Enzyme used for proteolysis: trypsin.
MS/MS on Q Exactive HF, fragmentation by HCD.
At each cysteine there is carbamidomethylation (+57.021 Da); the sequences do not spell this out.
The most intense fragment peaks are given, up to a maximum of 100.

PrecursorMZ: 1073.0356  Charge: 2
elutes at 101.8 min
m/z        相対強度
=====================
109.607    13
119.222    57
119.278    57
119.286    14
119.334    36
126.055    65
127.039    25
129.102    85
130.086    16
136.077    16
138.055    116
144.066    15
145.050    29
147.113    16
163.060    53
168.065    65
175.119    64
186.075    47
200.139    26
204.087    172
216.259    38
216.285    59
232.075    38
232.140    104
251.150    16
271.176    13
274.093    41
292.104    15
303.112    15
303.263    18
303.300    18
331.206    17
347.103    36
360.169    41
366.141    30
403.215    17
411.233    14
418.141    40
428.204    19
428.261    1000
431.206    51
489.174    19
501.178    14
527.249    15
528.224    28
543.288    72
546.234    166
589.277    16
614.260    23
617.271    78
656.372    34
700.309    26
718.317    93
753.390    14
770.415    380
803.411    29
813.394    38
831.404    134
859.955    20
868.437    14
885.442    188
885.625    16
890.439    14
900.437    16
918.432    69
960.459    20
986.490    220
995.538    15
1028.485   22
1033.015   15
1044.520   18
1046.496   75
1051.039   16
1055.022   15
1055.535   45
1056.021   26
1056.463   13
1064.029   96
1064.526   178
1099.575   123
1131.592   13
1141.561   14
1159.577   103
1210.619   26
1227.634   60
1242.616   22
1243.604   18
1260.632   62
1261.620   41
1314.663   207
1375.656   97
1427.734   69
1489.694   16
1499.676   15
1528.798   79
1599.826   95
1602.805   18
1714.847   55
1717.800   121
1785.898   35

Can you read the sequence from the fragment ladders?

For the precursor at m/z 1073.0356 in charge state 2+, the neutral mass is 2144.057 Da.

y ladder, starting at 19.018 for water plus a proton, read from the C-terminus:
y1 175.119: +156.101 = R
y2 232.140: +57.021 = G
y3 331.206: +99.066 = V
y4 428.261: +97.055 = P
y5 543.288: +115.027 = D
y6 656.372: +113.084 = L/I
y7 770.415: +114.043 = N
y8 885.442: +115.027 = possibly D
y9 986.490: +101.048 = T
y10 1099.575: +113.085 = L/I
y11 1227.634: +128.059 = Q
y12 1314.663: +87.029 = S
y13 1427.734: +113.071 = L/I
y14 1528.798: +101.064 = T
y15 1599.826: +71.028 = A
y16 1714.847: +115.021 = D
y17 1785.898: +71.051 = A
The gap from the last y ion to the whole peptide (MH+) is 359.17, which corresponds to residues not identified by this step

b ions read from the N-terminal end; the starting point is a proton (1.007):
b2 200.139: +199.132 = possibly A + K (order not shown)
b3 360.169: +160.030 = C(+57.02)
b4 431.206: +71.037 = A
b5 546.234: +115.028 = D
b6 617.271: +71.037 = A
b7 718.317: +101.046 = T
b8 831.404: +113.087 = L/I
b9 918.432: +87.028 = S
b10 1046.496: +128.064 = Q
b11 1159.577: +113.081 = L/I
b12 1260.632: +101.055 = T
b13 1375.656: +115.024 = possibly D
b14 1489.694: +114.038 = N
b16 1717.800: +228.106 = possibly D + L/I, or E + V, or M + P (order not shown)

From these steps alone: [gap 199.132]CADATLSQLT[gap 115.024]NLDPVGR. L = Leu or Ile.

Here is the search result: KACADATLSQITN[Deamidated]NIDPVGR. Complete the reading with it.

Gap 199.132 -> KA (199.132)
Gap 115.024 -> N[Deamidated] (115.027)
Total: 2144.053 Da calculated, 2144.057 Da from the precursor.

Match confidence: 99%
Fragment annotation: y1 175.119; b2 200.139; internal AC 232.075; y2 232.140; internal ACA 303.112; y3 331.206; internal CAD 347.103; b3 360.169; a4 403.215; y4-NH3 411.233; internal ACAD 418.141; y4 428.261; b4 431.206; b5-H2O 528.224; y5 543.288; b5 546.234; a6 589.277; b6 617.271; y6 656.372; b7-H2O 700.309; b7 718.317; y7-NH3 753.390; y7 770.415; a8 803.411; b8-H2O 813.394; b8 831.404; y8 885.442; a9 890.439; b9 918.432; y9 986.490; b10-H2O 1028.485; b10 1046.496; precursor-H2O++ 1064.029; precursor-NH3++ 1064.526; y10 1099.575; b11-H2O 1141.561; b11 1159.577; y11 1227.634; b12-H2O 1242.616; b12-NH3 1243.604; b12 1260.632; y12 1314.663; b13 1375.656; y13 1427.734; b14 1489.694; y14 1528.798; y15 1599.826; y16 1714.847; b16 1717.800; y17 1785.898